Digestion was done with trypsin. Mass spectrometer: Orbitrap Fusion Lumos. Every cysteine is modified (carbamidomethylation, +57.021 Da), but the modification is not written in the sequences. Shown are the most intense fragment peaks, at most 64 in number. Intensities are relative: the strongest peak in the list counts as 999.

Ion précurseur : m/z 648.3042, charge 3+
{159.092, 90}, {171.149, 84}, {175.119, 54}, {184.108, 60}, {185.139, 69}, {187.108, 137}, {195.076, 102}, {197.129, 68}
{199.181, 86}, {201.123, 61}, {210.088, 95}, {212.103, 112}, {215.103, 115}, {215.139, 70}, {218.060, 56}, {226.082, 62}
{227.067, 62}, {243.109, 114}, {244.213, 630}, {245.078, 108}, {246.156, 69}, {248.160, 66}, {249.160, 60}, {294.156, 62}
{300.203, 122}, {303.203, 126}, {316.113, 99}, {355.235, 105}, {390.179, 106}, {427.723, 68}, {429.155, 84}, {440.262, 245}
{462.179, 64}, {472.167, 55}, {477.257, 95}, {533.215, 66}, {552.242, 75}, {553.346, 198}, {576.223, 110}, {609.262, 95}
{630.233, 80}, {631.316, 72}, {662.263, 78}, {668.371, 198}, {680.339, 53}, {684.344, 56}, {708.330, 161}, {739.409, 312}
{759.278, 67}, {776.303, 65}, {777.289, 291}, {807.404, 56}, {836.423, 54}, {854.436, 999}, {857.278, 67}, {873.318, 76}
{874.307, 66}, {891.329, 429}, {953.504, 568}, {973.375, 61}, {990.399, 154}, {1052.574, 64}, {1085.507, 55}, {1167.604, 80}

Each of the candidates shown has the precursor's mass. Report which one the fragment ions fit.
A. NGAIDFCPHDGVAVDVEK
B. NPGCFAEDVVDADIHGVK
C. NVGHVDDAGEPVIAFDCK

Candidate B, NPGCFAEDVVDADIHGVK.

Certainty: secure, 98%
What each peak is:
| m/z | ion |
|---|---|
| 854.44 | y8 |
| 953.50 | y9 |
| 891.33 | b8 |
| 739.41 | y7 |
| 440.26 | y4 |
| 553.35 | y5 |
| 668.37 | y6 |
| 990.40 | b9 |
| 187.11 | int DV-CO |
| 303.20 | y3 |
| 215.10 | int DV |
| 212.10 | b2 |
| 576.22 | b5 |
| 245.08 | int ED |
| 195.08 | b2-NH3 |
| 316.11 | int AED |
| 477.26 | y9^2 |
| 429.16 | b4 |
| 630.23 | b6-NH3 |
| 1167.60 | y11 |
| 662.26 | int PGCFAE |
| 873.32 | b8-H2O |
| 427.72 | y8^2 |
| 759.28 | b7-NH3 |
| 533.22 | int PGCFA |
| 874.31 | b8-NH3 |
| 776.30 | b7 |
| 462.18 | int PGCF |
| 1052.57 | y10 |
| 294.16 | int HGV |
| 227.07 | int ED-H2O |
| 973.38 | b9-NH3 |
| 184.11 | a2 |
| 684.34 | y13^2 |
| 218.06 | int GC |
| 836.42 | y8-H2O |